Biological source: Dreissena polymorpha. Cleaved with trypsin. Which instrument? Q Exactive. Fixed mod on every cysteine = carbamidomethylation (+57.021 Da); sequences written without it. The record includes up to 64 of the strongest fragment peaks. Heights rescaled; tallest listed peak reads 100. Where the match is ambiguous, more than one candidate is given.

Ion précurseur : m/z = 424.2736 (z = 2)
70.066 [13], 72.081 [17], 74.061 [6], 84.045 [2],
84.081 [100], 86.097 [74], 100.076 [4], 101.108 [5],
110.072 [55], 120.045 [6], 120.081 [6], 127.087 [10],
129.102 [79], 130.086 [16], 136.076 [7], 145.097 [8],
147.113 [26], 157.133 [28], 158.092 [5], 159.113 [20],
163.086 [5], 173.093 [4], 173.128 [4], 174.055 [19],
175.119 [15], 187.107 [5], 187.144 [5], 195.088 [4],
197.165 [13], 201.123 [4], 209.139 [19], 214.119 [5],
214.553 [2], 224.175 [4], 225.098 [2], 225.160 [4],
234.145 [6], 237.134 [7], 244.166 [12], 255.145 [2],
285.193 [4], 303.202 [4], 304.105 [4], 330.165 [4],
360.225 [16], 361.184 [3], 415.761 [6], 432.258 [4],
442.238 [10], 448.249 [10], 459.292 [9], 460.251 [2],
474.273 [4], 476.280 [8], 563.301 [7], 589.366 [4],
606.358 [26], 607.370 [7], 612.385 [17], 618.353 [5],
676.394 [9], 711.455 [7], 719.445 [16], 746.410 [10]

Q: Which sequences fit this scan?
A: KLFVGGVK (99%)

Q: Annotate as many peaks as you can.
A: 72.081 = immonium V; 84.081 = immonium K-NH3; 86.097 = immonium L/I; 101.108 = a1; 120.081 = immonium F; 129.102 = y1-H2O; 130.086 = y1-NH3; 147.113 = y1; 214.119 = VGG internal; 224.175 = b2-H2O; 225.160 = b2-NH3; 285.193 = y3-H2O; 303.202 = y3; 360.225 = y4; 361.184 = FVGG internal; 415.761 = p-NH3²⁺; 459.292 = y5; 606.358 = y6; 719.445 = y7

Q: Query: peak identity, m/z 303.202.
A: The annotation at m/z 303.202 is y3, which stands for the last 3 residues (GVK), charge 1+.

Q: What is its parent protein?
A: RRM domain-containing protein (DPMN_017848, A0A9D4S7U8), residues 165 to 172 (other genes whose proteins hold it: 1).

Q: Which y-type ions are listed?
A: y1, y3, y4, y5, y6 and y7.